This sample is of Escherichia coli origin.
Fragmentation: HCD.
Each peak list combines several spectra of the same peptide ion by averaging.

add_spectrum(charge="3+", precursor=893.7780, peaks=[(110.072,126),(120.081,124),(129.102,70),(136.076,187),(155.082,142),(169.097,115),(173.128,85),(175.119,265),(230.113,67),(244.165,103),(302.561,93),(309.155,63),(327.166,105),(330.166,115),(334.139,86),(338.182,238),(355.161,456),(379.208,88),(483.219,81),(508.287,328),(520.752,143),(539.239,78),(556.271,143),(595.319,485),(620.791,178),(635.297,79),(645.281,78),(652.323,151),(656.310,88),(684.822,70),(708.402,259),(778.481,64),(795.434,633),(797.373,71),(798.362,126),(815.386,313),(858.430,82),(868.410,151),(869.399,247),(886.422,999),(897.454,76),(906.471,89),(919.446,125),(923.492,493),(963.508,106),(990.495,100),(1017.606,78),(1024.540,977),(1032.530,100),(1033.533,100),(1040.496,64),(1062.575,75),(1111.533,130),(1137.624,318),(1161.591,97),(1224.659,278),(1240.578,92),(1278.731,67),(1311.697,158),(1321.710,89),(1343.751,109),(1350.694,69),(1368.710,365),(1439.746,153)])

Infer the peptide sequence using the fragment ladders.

The precursor appears at m/z 893.7780 with charge 3+; its neutral mass is 2678.312 Da.

Here is the y series, read from the C-terminus and starting from water plus a proton (19.018):
y1 175.119: +156.101 = R
y2 338.182: +163.063 = Y
y4 508.287: +170.105 = a gap (could be A + V, or G + L/I, in either order)
y5 595.319: +87.032 = S
y6 708.402: +113.083 = L/I
y7 795.434: +87.032 = S
y8 923.492: +128.058 = Q
y9 1024.540: +101.048 = T
y10 1137.624: +113.084 = L/I
y11 1224.659: +87.035 = S
y12 1311.697: +87.038 = S
y13 1368.710: +57.013 = G
y14 1439.746: +71.036 = A
Going from the last y ion to the whole peptide (MH+): 1239.57 = a gap (residues unknown)

Reading the b ions from the N-terminus, with a proton (1.007) as the start:
b 379.208: +378.201 = a gap (residues unknown)
b 539.239: +160.031 = a gap (could be C + G, in either order)
b 652.323: +113.084 = L/I
b 815.386: +163.063 = Y
b 886.422: +71.036 = A
b 1040.496: +154.074 = a gap (could be G + P, in either order)
b 1111.533: +71.037 = A
b 1240.578: +129.045 = E

Combined: <gap 378.201><gap 160.031>LYA<gap 154.074>AEAGSSLTQSLS<gap 170.105>YR. These steps give only the mass of each gap. Mass does not tell L from I, so L stands for either.

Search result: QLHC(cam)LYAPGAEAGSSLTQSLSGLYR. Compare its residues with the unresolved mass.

The gap of 378.201 is QLH, calculated 378.202.
The gap of 160.031 is C(cam), calculated 160.031.
The gap of 154.074 is PG, calculated 154.074.
The gap of 170.105 is GL, calculated 170.106.
Whole peptide: calculated 2678.312 Da, measured 2678.312.

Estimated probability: 99%
Matched peaks: 175.119 [y1]; 338.182 [y2]; 508.287 [y4]; 595.319 [y5]; 708.402 [y6]; 795.434 [y7]; 923.492 [y8]; 1024.540 [y9]; 1137.624 [y10]; 1224.659 [y11]; 1311.697 [y12]; 1368.710 [y13]; 1439.746 [y14]; 897.454 [y18++]; 379.208 [b3]; 539.239 [b4]; 652.323 [b5]; 815.386 [b6]; 886.422 [b7]; 1040.496 [b9]; 520.752 [b9++]; 1111.533 [b10]; 556.271 [b10++]; 1240.578 [b11]; 620.791 [b11++]; 656.310 [b12++]; 684.822 [b13++]; 906.471 [y8-NH3]; 1350.694 [y13-H2O]; 635.297 [b5-NH3]; 797.373 [b6-H2O]; 798.362 [b6-NH3]; 868.410 [b7-H2O]; 869.399 [b7-NH3]; 858.430 [a7]; 155.082 [PG internal]; 169.097 [AP internal]; 230.113 [TQ internal]; 355.161 [PGAE internal]; 483.219 [PGAEAG internal]; 110.072 [imm(H)]; 136.076 [imm(Y)]